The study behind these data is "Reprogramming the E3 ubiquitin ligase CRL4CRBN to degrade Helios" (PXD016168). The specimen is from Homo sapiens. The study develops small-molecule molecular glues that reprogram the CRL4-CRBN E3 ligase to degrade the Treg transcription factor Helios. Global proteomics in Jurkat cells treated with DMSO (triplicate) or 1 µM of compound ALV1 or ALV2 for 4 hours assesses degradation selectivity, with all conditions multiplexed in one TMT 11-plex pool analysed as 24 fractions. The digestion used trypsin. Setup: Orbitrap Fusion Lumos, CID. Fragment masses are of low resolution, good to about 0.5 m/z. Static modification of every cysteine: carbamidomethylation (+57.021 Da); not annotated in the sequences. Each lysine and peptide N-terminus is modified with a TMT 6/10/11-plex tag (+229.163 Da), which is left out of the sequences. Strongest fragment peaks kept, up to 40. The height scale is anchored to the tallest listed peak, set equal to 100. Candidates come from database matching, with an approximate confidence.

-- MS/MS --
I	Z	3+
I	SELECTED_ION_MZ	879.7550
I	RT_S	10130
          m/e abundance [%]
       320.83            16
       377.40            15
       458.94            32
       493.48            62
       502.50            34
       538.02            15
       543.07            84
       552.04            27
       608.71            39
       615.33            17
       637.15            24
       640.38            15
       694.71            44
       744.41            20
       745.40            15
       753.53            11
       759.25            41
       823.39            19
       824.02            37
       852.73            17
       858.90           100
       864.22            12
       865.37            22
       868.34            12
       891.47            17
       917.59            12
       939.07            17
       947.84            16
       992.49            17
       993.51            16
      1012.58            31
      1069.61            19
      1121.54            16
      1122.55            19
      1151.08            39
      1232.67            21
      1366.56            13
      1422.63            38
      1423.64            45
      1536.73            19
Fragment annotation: b3^2+ at 320.83; b4^2+ at 377.40; b5^2+ at 458.94; b6^2+ at 502.50; b7^2+ at 552.04; b8^2+ at 608.71; y4 at 615.33; b9^2+ at 637.15; b3 at 640.38; b10^2+ at 694.71; y5 at 744.41; b4 at 753.53; b11^2+ at 759.25; b12^2+ at 823.39; y6 at 891.47; b14^2+ at 947.84; y7 at 992.49; y8 at 1121.54; y11 at 1422.63
Proposed sequence: CLHIYSVLGDEETFENYYR
Match confidence: secure, 99%
Theoretical neutral mass: 2636.2420 Da
Precursor error: +0.4 ppm
Share of listed intensity explained: 42%
Bonds covered: 13 of 18
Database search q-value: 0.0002
From protein: Exocyst complex component 6 (EXOC6, Q8TAG9)
Position in protein: 289-307
Protein's organism: Homo sapiens
Measured neutral mass: 2636.243 Da
Order taken from the database: C1-H3, N16-R19